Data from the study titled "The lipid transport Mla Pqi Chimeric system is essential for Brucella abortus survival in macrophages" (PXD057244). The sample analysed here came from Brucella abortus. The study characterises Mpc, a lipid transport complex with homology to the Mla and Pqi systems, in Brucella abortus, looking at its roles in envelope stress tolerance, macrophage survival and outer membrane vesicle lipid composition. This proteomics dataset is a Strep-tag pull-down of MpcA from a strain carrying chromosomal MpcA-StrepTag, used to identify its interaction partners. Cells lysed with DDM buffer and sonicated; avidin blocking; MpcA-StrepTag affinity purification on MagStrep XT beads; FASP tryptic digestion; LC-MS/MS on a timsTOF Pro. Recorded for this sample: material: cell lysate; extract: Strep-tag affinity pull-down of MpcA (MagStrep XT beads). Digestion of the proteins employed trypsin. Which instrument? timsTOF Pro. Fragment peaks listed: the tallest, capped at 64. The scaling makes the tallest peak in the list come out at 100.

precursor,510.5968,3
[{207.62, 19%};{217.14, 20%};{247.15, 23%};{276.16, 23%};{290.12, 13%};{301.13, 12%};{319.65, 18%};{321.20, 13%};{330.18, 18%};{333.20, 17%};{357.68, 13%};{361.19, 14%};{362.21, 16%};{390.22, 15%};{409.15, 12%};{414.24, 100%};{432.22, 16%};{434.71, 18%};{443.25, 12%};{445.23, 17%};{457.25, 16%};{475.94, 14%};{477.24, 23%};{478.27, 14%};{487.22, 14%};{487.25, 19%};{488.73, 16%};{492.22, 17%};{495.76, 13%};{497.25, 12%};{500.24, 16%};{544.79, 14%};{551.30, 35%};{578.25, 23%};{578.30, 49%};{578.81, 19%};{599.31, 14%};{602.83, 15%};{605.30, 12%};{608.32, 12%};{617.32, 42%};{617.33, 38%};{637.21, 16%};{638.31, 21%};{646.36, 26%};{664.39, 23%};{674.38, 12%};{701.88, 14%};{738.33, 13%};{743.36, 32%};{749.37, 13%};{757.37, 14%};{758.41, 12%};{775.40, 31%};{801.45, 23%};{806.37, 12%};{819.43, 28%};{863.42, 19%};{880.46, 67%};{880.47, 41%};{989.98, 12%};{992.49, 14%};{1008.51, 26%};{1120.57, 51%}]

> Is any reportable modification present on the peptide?
The answer is no.

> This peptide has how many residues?
A total of 14 residues.

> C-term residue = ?
That is arginine (R).

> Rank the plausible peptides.
SSSIFQTDIHPAAR
Probability: 99%

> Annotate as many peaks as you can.
y4^2 at 207.62; y5^2 at 276.16; y7^2 at 390.22; y4 at 414.24; y8-NH3^2 at 432.22; y9-H2O^2 at 495.76; y5 at 551.30; y10^2 at 578.30; y6 at 664.39; y8-NH3 at 863.42; y8 at 880.46; y9 at 1008.51